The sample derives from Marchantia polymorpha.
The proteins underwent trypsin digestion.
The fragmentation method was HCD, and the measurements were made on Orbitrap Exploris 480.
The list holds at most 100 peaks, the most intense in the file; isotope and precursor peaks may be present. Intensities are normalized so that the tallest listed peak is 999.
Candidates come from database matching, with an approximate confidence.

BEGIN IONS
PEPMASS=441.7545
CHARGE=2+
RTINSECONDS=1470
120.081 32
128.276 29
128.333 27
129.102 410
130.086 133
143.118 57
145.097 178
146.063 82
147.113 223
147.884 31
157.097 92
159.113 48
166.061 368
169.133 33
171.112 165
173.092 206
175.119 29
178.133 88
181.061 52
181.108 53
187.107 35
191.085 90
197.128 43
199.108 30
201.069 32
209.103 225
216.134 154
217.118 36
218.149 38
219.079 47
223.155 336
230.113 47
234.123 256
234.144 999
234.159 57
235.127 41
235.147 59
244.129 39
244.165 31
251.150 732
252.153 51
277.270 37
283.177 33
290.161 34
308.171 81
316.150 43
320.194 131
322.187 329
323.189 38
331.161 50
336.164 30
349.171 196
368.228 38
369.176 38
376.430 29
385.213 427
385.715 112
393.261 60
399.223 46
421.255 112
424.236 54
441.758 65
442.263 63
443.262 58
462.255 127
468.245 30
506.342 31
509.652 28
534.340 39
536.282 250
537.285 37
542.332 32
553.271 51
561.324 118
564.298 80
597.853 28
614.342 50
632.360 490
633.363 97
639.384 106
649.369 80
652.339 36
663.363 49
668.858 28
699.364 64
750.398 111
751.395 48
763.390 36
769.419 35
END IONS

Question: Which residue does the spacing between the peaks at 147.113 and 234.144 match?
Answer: The gap is 87.031, which matches serine (S), residue mass 87.032.

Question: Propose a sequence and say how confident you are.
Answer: LHAVIDSK, probability 0.99

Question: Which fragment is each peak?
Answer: 234.144: y2 | 251.150: b2 | 632.360: y6 | 385.213: y7++ | 129.102: y1-H2O | 223.155: a2 | 322.187: b3 | 209.103: internal HA | 147.113: y1 | 349.171: y3 | 171.112: internal AV | 216.134: y2-H2O | 130.086: y1-NH3 | 462.255: y4 | 561.324: y5 | 421.255: b4 | 385.715: y7++ iso1 | 633.363: y6 iso1 | 308.171: y6-NH3++ | 649.369: b6 | 441.758: precursor++ | 442.263: precursor++ iso1 | 393.261: a4 | 235.147: y2 iso1 | 143.118: internal AV-CO | 181.108: internal HA-CO | 252.153: b2 iso1 | 331.161: y3-H2O | 399.223: internal AVID | 316.150: internal IDS | 534.340: b5 | 323.189: b3 iso1 | 217.118: y2-NH3 | 769.419: y7 | 506.342: a5

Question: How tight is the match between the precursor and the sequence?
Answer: Expected m/z 441.7558; deviation -3.0 ppm.

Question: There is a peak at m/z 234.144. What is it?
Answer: The peak at m/z 234.144 is the ion y2, which here means the last 2 residues (SK), charge 1+.